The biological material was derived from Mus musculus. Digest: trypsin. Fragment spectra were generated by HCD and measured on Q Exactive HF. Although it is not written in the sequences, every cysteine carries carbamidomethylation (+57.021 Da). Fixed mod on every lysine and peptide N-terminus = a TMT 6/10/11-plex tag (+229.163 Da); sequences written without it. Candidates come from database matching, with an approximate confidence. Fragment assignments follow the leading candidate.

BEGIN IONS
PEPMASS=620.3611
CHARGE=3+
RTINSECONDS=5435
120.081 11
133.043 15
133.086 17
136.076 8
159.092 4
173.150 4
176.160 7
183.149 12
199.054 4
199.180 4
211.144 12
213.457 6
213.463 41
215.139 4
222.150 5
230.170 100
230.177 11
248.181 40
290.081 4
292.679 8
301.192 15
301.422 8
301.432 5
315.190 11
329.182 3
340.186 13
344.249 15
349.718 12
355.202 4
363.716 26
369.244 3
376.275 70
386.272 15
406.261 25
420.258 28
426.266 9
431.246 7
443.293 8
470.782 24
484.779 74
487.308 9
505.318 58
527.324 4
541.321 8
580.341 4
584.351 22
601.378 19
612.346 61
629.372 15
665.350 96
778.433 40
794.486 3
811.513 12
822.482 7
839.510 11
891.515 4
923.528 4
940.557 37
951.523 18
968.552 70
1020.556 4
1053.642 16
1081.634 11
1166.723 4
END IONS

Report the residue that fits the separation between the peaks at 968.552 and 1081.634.
The observed gap, 113.082, agrees with the residue mass of leucine or isoleucine (L/I), 113.084.

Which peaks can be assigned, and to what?
230.170 tag ion, 665.350 y3, 484.779 b6^2, 376.275 y1, 968.552 b6, 612.346 b3-17, 505.318 y2, 778.433 y4, 940.557 a6, 420.258 b5^2, 363.716 b4^2, 601.378 a3, 951.523 b6-17, 1053.642 a7, 133.043 imm. C(cam), 629.372 b3, 386.272 b1, 340.186 int(PLE), 183.149 int(PL-28), 211.144 int(PL), 811.513 a5, 839.510 b5, 315.190 b3^2, 1081.634 b7, 487.308 y2-18, 426.266 b2-17, 541.321 b7^2, 443.293 b2, 822.482 b5-17, 222.150 b2^2, 891.515 y5, 1020.556 y6, 159.092 imm. W, 290.081 int(CE), 355.202 b4-17^2

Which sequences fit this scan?
RGWPLELLCEK (confidence 99%)

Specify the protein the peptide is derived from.
Interleukin enhancer-binding factor 3 (Ilf3, Q9Z1X4), residues 247 to 257.

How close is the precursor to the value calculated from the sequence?
By calculation the m/z is 620.3586, which means an error of +4.0 ppm.

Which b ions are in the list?
b1, b2, b3, b4, b5, b6 and b7.